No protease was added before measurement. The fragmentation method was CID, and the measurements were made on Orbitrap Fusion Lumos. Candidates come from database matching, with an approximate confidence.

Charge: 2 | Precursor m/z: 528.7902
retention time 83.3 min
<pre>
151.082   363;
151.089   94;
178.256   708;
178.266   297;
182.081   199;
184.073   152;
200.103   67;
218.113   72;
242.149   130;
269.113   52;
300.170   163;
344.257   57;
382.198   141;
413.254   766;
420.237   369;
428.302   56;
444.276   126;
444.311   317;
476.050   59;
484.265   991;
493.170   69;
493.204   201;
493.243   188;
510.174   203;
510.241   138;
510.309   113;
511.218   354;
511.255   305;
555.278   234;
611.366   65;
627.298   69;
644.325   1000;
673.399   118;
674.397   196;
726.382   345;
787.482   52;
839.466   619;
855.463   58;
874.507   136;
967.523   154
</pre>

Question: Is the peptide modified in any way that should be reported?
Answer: No, none.

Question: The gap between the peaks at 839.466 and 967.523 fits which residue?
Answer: Peak-to-peak difference 128.057; matches glutamine (Q), residue mass 128.059.

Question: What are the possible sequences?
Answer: WLLPTDIQA
Assignment confidence: 99%

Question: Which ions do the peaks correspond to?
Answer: y_2-H2O at 200.103, y_2 at 218.113, b_2 at 300.170, b_3 at 413.254, b_4 at 510.309, internal-PTDIQ at 555.278, y_6-NH3 at 627.298, y_6 at 644.325, b_6 at 726.382, b_7 at 839.466, b_8 at 967.523

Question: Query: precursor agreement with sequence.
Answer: Against the calculated m/z of 528.7898, the error is +0.7 ppm.

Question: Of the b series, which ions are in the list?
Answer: b2, b3, b4, b6, b7 and b8.

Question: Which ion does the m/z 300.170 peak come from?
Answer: You are looking at b_2 at m/z 300.170, which corresponds to the first 2 residues (WL), charge 1+.

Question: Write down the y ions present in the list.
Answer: y2 and y6.